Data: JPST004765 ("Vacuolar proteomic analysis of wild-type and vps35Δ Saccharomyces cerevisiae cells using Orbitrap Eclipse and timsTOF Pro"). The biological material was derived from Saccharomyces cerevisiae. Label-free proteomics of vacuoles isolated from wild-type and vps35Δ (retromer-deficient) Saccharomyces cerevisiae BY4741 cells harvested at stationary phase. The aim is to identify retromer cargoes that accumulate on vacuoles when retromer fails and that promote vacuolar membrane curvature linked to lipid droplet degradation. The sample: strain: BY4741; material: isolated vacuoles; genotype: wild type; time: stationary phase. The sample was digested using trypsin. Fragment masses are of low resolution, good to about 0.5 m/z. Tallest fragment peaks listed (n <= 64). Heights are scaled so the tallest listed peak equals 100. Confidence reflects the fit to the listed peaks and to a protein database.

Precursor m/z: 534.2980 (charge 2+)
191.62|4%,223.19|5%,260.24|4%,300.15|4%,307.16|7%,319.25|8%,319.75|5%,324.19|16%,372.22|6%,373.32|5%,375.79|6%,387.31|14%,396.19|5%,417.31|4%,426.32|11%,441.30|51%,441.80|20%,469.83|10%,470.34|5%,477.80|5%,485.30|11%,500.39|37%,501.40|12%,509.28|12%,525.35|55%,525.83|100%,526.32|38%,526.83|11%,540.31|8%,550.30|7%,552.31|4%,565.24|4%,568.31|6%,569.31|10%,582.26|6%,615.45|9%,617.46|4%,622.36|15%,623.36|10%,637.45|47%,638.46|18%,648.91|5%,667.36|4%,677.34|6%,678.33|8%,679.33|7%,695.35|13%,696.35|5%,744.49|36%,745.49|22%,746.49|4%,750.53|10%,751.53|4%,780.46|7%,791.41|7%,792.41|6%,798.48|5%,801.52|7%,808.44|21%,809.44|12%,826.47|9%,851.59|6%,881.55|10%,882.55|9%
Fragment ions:
y(2)	260.24
y(3)	373.32
y(5)	615.45
y(6)	744.49
y(7)	881.55
y(7)++	441.30
b(2)	324.19
b(4)	582.26
b(5)	695.35
b(6)	808.44
b(5)-H2O	677.34
a(5)	667.36
a(6)	780.46
parent-H2O++	525.35
b(5) isotope	696.35
y(6) isotope	745.49
b(6) isotope	809.44
Candidate: WHEELLLK
Estimated probability: 0.99
Modifications: none; Chemical formula: C51H78N12O13; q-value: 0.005; Source protein: Uncharacterized vacuolar membrane protein YNL115C (YNL115C, P53925); Residues: 452-459; Species: Saccharomyces cerevisiae; Peptide ends: one end was not made by the enzyme